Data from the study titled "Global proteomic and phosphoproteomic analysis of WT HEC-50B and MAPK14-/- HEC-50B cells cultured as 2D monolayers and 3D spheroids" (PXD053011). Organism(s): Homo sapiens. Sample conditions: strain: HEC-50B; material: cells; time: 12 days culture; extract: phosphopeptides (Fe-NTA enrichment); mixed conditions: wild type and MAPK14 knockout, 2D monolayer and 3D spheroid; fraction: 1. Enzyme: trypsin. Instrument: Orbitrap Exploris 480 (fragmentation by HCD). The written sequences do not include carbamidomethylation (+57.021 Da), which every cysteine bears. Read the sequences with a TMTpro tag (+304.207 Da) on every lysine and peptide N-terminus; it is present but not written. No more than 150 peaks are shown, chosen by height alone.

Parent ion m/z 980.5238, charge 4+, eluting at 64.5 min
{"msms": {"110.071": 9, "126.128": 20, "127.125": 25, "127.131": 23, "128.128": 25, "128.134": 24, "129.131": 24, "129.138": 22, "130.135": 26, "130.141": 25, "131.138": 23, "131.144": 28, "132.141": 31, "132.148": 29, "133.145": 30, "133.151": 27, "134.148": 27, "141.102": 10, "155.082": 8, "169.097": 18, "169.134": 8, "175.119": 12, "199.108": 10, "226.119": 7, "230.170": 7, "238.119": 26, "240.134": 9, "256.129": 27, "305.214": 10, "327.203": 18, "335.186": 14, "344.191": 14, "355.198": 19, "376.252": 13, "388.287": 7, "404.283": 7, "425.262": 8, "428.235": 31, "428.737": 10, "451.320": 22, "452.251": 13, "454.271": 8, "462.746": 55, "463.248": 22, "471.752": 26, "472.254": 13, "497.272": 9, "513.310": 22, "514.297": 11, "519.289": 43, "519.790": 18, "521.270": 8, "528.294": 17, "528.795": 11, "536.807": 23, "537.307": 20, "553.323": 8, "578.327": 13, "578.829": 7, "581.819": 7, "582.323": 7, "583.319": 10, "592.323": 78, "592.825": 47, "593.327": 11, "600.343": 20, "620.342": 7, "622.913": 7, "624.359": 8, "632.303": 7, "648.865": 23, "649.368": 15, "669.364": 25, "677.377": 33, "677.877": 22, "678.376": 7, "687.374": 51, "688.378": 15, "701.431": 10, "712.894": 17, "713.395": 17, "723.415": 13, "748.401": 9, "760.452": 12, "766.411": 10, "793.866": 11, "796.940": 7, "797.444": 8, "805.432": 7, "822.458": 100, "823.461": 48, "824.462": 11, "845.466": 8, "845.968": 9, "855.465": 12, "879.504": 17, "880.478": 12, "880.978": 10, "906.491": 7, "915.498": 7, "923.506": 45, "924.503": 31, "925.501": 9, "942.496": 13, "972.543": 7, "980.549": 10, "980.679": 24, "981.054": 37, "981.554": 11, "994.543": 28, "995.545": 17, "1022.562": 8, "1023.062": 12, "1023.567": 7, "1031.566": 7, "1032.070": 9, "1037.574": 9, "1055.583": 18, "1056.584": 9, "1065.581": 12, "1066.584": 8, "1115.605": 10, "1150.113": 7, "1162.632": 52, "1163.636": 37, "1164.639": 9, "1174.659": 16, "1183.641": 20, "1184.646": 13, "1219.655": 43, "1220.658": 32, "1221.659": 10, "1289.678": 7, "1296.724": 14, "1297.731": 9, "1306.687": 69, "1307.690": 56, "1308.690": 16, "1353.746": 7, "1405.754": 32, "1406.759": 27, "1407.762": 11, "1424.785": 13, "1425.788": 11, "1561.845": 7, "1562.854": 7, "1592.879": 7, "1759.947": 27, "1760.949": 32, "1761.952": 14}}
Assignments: 822.46 (y7+); 592.32 (b9++); 1306.69 (y13+); 1307.69 (y13+ M+1); 462.75 (b7-H2O++); 1162.63 (y11+); 687.37 (b4+); 823.46 (y7+ M+1); 592.83 (b9++ M+1); 923.51 (y8+); 1219.66 (y12+); 519.29 (b8-H2O++); 1163.64 (y11+ M+1); 677.38 (b11++); 1760.95 (y18+ M+1); 1220.66 (y12+ M+1); 1405.75 (y14+); 132.14 (tag reporter); 428.24 (b6++); 924.50 (y8+ M+1); 133.15 (tag reporter); 132.15 (tag reporter); 994.54 (y9+); 131.14 (tag reporter); 1759.95 (y18+); 1406.76 (y14+ M+1); 134.15 (tag reporter); 133.15 (tag reporter); 256.13 (internal SPA); 130.14 (tag reporter); 238.12 (internal SPA-H2O); 471.75 (b7++); 130.14 (tag reporter); 669.36 (b4-H2O+); 127.13 (tag reporter); 128.13 (tag reporter); 129.13 (tag reporter); 128.13 (tag reporter); 131.14 (tag reporter); 127.13 (tag reporter); 648.87 (b10++); 463.25 (b7-H2O++ M+1); 677.88 (b11++ M+1); 513.31 (b2+); 129.14 (tag reporter); 600.34 (b3+); 126.13 (tag reporter); 1183.64 (b9+); 355.20 (internal PTGV); 169.10 (internal PA); 1055.58 (b8+); 519.79 (b8-H2O++ M+1); 995.55 (y9+ M+1); 713.40 (b12++ M+1); 712.89 (b12++); 528.29 (b8++); 1308.69 (y13+ M+2); 649.37 (b10++ M+1); 688.38 (b4+ M+1); 344.19 (b4++); 1296.72 (b10+); 1761.95 (y18+ M+2); 335.19 (b4-H2O++); 472.25 (b7++ M+1); 1424.79 (b12+); 942.50 (b7+); 376.25 (b1+); 1184.65 (b9+ M+1); 1065.58 (y10+); 880.48 (y18++); 175.12 (y1+); 855.47 (b6+); 593.33 (b9++ M+2); 528.80 (b8++ M+1); 1407.76 (y14+ M+2); 1425.79 (b12+ M+1); 824.46 (y7+ M+2); 766.41 (b5-H2O+); 141.10 (internal PA-CO); 305.21 (whole tag); 880.98 (y18++ M+1); 1221.66 (y12+ M+2); 583.32 (b9-H2O++); 199.11 (internal TP); 428.74 (b6++ M+1); 1164.64 (y11+ M+2); 110.07 (immonium H); 1056.58 (b8+ M+1); 1032.07 (b19-H3PO4++ M+1); 1297.73 (b10+ M+1); 925.50 (y8+ M+2); 845.97 (b15-H3PO4++ M+1); 497.27 (internal PASLQ); 240.13 (internal PAA); 1037.57 (b8-H2O+); 797.44 (b14-H3PO4++ M+1); 845.47 (b15-H3PO4++); 1066.58 (y10+ M+1); 155.08 (internal PG); 624.36 (y5+); 553.32 (y4+); 425.26 (y3+); 226.12 (internal GPA); 796.94 (b14-H3PO4++); 1353.75 (b11+); 1561.85 (y16+); 678.38 (b11++ M+2); 1031.57 (b19-H3PO4++); 805.43 (y7-NH3+); 1562.85 (y16+ M+1); 582.32 (y11++ M+1); 581.82 (y11++); 1592.88 (b14-H3PO4+)
Likeliest peptide: AHSSPASLQLGAVS[Phospho]PGTLTPTGVVSGPAATPTAQHLR [fairly high, 90%]
PTMs: phosphorylation on S14
Chemical formula: C161[13C]7H278N47[15N]2O56P
Theoretical neutral mass: 3918.0325 Da
Precursor error: +8.6 ppm
Share of listed intensity explained: 84%
Bond coverage: 25 of 36
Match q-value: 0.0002
Source protein: Transcriptional coactivator YAP1 (YAP1, P46937)
Protein's organism: Homo sapiens
Observed mass: 3918.066 Da
Order not fixed by the main ion series: P5-A6, V13-T19, P20-T21, G22-V23, P31-T32, H35-L36